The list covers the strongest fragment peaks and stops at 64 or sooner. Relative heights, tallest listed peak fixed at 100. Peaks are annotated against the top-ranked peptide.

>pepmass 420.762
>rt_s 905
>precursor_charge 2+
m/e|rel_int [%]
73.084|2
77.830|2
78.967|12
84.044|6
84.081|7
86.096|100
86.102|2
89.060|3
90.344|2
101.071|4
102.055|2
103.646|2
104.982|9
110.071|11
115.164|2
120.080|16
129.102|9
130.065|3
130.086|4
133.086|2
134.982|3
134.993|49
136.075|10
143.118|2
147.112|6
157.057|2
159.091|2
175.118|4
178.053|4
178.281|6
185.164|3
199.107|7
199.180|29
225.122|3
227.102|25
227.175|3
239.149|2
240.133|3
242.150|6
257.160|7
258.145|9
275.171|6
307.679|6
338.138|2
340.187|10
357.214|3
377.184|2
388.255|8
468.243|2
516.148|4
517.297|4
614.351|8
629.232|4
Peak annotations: 147.11 -> y1, 275.17 -> y2, 388.26 -> y3, 517.30 -> y4, 614.35 -> y5, 307.68 -> y5(2+), 227.18 -> b2, 129.10 -> y1-H2O, 130.09 -> y1-NH3, 257.16 -> y2-H2O, 258.15 -> y2-NH3, 199.18 -> a2, 199.11 -> internal PE-CO, 227.10 -> internal PE, 242.15 -> internal IQ, 340.19 -> internal IPE, 468.24 -> internal PEIQ, 84.04 -> E-H2O immonium, 84.08 -> K-NH3 immonium, 86.10 -> L/I immonium, 101.07 -> Q immonium, 102.06 -> E immonium
First choice: IIPEIQK, fairly high, 85%
Chemical formula: C39H69N9O11
Calculated monoisotopic mass: 839.5117 Da
Cleavages seen: 5 of 6
Termini: one end was not made by the enzyme
Order taken from the database: none

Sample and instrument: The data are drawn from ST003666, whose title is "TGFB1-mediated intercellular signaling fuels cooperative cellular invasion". The sample was sourced from Homo sapiens. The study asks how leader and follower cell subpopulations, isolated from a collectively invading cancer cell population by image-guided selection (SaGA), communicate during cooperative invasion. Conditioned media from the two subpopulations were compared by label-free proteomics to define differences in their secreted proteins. Experimental condition: material: conditioned medium; strain: leader subpopulation. The peptides result from digestion with trypsin. The instrument in this experiment was Thermo Orbitrap Fusion Lumos Tribrid; ions were fragmented by HCD.